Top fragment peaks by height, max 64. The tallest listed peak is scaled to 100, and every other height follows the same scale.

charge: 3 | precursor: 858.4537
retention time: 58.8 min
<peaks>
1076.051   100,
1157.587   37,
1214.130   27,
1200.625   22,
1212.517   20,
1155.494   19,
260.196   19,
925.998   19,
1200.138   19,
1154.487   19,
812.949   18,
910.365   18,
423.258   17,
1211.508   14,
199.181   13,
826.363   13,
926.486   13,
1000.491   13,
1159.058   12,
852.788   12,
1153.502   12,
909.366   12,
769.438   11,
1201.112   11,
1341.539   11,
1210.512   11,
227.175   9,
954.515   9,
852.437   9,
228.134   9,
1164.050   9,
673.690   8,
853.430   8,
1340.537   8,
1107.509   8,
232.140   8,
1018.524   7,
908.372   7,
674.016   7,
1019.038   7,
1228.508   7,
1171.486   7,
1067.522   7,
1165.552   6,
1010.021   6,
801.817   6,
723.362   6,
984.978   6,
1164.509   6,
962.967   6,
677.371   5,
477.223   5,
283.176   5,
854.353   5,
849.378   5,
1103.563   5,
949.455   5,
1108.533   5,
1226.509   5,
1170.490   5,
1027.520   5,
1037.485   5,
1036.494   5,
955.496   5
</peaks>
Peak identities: a2 199.18 | b2 227.18 | y2 260.20 | y3 423.26 | b12++ 677.37 | y6 723.36 | b14++ 769.44 | b15++ 812.95 | parent-H2O+++ 852.44 | parent-NH3+++ 852.79 | b17++ 926.00 | y8 949.46 | b18++ 954.52 | y18++ 1010.02 | b19++ 1018.52 | y9 1036.49 | y19++ 1067.52 | b20++ 1076.05 | b21++ 1157.59 | b22++ 1214.13
Best hit: IIVNDRQLACARIASPEGQDYLK
Chance of being right: 0.99
Chemical formula: C111H185N33O35S | Intensity explained: 45% | Bond coverage: 12 of 22 | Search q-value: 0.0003 | Species: Mus musculus | Observed mass: 2572.339 Da | Order not fixed by the main ion series: V3-N4, R6-R12, I13-A14, P16-E17

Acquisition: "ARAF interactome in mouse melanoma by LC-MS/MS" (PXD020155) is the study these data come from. Species sampled: Mus musculus. Conditions of this sample: strain: NRAS-mutated mouse melanoma cells; material: cultured melanoma cells; medium: HAM F-12 with 10% fetal bovine serum; extract: anti-ARAF immunoprecipitation, on-bead tryptic digest. Digestion protease: trypsin. MS2 spectra: HCD, acquired on Q Exactive HF-X.